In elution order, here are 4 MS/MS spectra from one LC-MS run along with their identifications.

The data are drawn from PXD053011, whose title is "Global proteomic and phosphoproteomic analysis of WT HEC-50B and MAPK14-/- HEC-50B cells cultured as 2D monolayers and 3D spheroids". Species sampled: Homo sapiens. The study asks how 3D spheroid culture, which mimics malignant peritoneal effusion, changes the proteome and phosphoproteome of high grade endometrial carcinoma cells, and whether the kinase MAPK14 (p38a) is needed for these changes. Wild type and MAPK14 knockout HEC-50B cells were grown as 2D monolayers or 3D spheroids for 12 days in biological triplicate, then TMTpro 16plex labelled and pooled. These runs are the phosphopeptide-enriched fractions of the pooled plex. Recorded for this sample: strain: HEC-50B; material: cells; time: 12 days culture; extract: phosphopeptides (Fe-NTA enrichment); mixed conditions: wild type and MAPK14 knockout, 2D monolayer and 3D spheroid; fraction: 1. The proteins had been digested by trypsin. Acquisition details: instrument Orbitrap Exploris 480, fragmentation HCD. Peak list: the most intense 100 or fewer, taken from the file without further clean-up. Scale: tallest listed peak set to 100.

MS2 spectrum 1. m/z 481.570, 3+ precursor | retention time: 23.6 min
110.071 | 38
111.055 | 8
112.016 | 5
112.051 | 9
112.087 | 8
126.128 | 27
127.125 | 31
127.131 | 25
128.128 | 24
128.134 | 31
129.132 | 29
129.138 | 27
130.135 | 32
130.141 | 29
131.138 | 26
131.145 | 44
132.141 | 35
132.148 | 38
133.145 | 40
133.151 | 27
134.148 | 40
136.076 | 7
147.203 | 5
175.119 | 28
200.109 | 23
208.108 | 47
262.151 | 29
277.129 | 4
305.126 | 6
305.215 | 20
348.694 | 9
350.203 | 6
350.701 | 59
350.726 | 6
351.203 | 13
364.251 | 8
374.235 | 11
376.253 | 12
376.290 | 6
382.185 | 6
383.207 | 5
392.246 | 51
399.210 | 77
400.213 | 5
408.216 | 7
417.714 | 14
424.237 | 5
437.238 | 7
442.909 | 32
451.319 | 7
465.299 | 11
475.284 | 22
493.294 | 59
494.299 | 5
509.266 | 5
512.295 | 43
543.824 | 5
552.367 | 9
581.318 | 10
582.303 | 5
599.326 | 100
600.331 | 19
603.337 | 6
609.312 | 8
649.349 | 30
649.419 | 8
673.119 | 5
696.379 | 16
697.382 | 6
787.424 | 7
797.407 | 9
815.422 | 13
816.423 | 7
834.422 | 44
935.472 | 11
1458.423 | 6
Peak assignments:
110.071 → immonium H
112.087 → immonium R-NH3
126.128 → reporter ion
127.125 → reporter ion
127.131 → reporter ion
128.128 → reporter ion
128.134 → reporter ion
129.132 → reporter ion
129.138 → reporter ion
130.135 → reporter ion
130.141 → reporter ion
131.138 → reporter ion
131.145 → reporter ion
132.141 → reporter ion
132.148 → reporter ion
133.145 → reporter ion
133.151 → reporter ion
134.148 → reporter ion
175.119 → y1
200.109 → y3^2
262.151 → y2
305.215 → cleaved tag
348.694 → y6^2
364.251 → a1
382.185 → y3-NH3
383.207 → y7-H3PO4^2
392.246 → b1
399.210 → y3
400.213 → y3 M+1
465.299 → a2
475.284 → b2-H2O
493.294 → b2
494.299 → b2 M+1
512.295 → y4
581.318 → y5-H2O
582.303 → y5-NH3
599.326 → y5
600.331 → y5 M+1
649.349 → b4-H3PO4
696.379 → y6
697.382 → y6 M+1
Sequences that fit:
#1 (+304.21)-STSS(+79.97)PSLHSR - highly likely, 90%
#2 (+304.21)-STS(+79.97)SPSLHSR - less likely, 5%
The doubt is over which residue is modified.
Calculated mass: 1441.6887 Da | Explained intensity: 73%

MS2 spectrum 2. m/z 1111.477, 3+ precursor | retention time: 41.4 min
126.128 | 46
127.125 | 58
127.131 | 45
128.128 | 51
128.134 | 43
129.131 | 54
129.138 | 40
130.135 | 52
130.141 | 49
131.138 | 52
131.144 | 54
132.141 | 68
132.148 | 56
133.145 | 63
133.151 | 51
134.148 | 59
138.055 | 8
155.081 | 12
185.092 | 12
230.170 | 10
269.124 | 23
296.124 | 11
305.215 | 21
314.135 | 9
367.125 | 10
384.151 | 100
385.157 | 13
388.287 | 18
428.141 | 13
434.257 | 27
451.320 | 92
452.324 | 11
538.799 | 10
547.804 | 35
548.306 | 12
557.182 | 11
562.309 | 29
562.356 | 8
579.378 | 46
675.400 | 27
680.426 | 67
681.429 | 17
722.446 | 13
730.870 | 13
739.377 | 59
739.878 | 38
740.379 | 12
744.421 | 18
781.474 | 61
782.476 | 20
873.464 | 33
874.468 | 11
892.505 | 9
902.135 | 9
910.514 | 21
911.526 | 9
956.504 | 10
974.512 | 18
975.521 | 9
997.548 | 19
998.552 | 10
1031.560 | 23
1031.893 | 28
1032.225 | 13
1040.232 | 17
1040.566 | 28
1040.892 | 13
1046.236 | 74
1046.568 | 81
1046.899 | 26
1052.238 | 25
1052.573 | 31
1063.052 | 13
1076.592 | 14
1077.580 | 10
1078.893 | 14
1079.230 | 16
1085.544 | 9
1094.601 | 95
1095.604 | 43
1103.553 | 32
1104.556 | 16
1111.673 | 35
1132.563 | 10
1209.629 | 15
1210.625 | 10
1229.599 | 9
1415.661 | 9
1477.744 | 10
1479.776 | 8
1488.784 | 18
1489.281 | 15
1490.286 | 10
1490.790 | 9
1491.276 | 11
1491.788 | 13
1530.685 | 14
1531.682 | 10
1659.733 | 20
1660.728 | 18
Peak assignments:
126.128 → reporter ion
127.125 → reporter ion
127.131 → reporter ion
128.128 → reporter ion
128.134 → reporter ion
129.131 → reporter ion
129.138 → reporter ion
130.135 → reporter ion
130.141 → reporter ion
131.138 → reporter ion
131.144 → reporter ion
132.141 → reporter ion
132.148 → reporter ion
133.145 → reporter ion
133.151 → reporter ion
134.148 → reporter ion
155.081 → internal PG
185.092 → internal PS
269.124 → internal PGN
296.124 → internal PSE-H2O
305.215 → cleaved tag
314.135 → internal PSE
384.151 → internal PGND
385.157 → internal PGND M+1
434.257 → b1
451.320 → y1
452.324 → y1 M+1
538.799 → y7-H2O^2
547.804 → y7^2
548.306 → y7^2 M+1
562.309 → b2
562.356 → y2-NH3
579.378 → y2
675.400 → b3
680.426 → y3
681.429 → y3 M+1
730.870 → y11-NH3^2
739.377 → y11^2
739.878 → y11^2 M+1
740.379 → y11^2 M+2
744.421 → b4-H3PO4
781.474 → y4
782.476 → y4 M+1
873.464 → b5-H3PO4
874.468 → b5-H3PO4 M+1
892.505 → y5-H2O
910.514 → y5
911.526 → y5 M+1
974.512 → b6-H3PO4
975.521 → b6-H3PO4 M+1
997.548 → y6
998.552 → y6 M+1
1076.592 → y7-H2O
1077.580 → y7-NH3
1094.601 → y7
1095.604 → y7 M+1
1103.553 → b7-H3PO4
1104.556 → b7-H3PO4 M+1
1209.629 → y8
1210.625 → y8 M+1
1477.744 → y11
Sequences that fit:
#1 (+304.21)-EQLS(+79.97)ETEGS(+79.97)GEDEPGNDPSETTQK(+304.21) - highly likely, 95%
Calculated mass: 3331.4151 Da | Explained intensity: 74%

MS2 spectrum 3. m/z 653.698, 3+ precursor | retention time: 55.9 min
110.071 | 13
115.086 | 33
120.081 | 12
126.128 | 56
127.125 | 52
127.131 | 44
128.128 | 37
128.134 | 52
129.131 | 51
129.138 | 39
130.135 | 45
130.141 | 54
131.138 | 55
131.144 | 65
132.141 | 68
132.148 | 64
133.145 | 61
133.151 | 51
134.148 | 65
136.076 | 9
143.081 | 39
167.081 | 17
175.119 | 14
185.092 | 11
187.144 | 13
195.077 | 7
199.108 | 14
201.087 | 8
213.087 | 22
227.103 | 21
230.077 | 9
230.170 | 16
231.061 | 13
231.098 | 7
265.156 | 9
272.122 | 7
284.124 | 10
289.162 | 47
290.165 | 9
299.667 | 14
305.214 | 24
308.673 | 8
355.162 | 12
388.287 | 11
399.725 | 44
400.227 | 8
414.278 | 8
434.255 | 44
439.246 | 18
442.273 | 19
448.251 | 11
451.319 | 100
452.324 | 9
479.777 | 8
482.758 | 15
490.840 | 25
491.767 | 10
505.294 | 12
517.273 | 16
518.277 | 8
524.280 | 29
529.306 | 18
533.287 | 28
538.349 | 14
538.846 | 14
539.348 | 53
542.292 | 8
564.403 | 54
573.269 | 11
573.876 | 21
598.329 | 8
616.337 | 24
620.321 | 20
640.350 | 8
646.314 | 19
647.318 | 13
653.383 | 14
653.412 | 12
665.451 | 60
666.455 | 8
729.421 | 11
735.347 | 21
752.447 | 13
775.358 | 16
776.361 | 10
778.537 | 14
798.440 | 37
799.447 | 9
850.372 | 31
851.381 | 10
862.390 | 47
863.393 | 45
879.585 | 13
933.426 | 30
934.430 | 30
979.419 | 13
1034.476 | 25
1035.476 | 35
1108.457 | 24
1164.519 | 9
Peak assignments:
110.071 → immonium H
126.128 → reporter ion
127.125 → reporter ion
127.131 → reporter ion
128.128 → reporter ion
128.134 → reporter ion
129.131 → reporter ion
129.138 → reporter ion
130.135 → reporter ion
130.141 → reporter ion
131.138 → reporter ion
131.144 → reporter ion
132.141 → reporter ion
132.148 → reporter ion
133.145 → reporter ion
133.151 → reporter ion
134.148 → reporter ion
265.156 → b2^2
299.667 → b3-H2O^2
305.214 → cleaved tag
308.673 → b3^2
399.725 → b5-H3PO4^2
400.227 → b5-H3PO4^2 M+1
414.278 → a1
442.273 → b1
448.251 → b6-H3PO4^2
451.319 → y1
452.324 → y1 M+1
491.767 → b7-H3PO4^2
529.306 → b2
542.292 → b8-H3PO4^2
564.403 → y2
598.329 → b3-H2O
616.337 → b3
665.451 → y3
666.455 → y3 M+1
729.421 → b4
778.537 → y4
798.440 → b5-H3PO4
799.447 → b5-H3PO4 M+1
879.585 → y5
Sequences that fit:
#1 (+304.21)-HSSIS(+79.97)PSTLTLK(+304.21) - almost certain, 99%
Calculated mass: 1958.0735 Da | Explained intensity: 56%

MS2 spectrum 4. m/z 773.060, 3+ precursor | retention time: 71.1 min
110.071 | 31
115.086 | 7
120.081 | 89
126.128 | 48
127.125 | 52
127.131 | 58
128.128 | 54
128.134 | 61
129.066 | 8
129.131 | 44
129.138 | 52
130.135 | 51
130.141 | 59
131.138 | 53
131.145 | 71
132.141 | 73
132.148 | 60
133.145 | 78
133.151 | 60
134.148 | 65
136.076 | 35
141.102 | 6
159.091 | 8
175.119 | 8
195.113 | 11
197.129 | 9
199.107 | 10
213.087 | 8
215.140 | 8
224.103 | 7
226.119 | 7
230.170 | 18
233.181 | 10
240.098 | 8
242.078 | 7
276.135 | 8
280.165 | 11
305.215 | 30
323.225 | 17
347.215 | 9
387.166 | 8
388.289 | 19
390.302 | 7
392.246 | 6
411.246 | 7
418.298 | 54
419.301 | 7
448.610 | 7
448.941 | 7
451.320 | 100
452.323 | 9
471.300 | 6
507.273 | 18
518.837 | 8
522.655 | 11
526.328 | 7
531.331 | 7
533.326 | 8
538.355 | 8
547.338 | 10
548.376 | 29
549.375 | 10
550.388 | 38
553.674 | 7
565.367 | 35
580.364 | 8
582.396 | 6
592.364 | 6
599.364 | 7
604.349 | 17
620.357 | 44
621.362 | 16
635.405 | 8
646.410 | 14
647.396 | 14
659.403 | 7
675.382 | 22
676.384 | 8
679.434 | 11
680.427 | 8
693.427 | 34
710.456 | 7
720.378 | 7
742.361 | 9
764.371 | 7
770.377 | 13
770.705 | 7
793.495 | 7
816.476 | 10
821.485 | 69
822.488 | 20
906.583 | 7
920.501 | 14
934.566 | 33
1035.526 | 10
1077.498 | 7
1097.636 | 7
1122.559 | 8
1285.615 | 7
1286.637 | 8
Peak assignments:
120.081 → immonium F
126.128 → reporter ion
127.125 → reporter ion
127.131 → reporter ion
128.128 → reporter ion
128.134 → reporter ion
129.131 → reporter ion
129.138 → reporter ion
130.135 → reporter ion
130.141 → reporter ion
131.138 → reporter ion
131.145 → reporter ion
132.141 → reporter ion
132.148 → reporter ion
133.145 → reporter ion
133.151 → reporter ion
134.148 → reporter ion
136.076 → immonium Y
276.135 → internal FQ
305.215 → cleaved tag
390.302 → a1
418.298 → b1
419.301 → b1 M+1
451.320 → y1
452.323 → y1 M+1
550.388 → y2
565.367 → b2
679.434 → y3
693.427 → b3
793.495 → a4
821.485 → b4
822.488 → b4 M+1
920.501 → y6-H3PO4
934.566 → b5
1035.526 → y7-H3PO4
1097.636 → b6
1122.559 → y8-H3PO4
1285.615 → y9-H3PO4
Sequences that fit:
#1 (+304.21)-LFQQIYSDGS(+79.97)DEVK(+304.21) - highly likely, 95%
Calculated mass: 2316.1536 Da | Explained intensity: 70%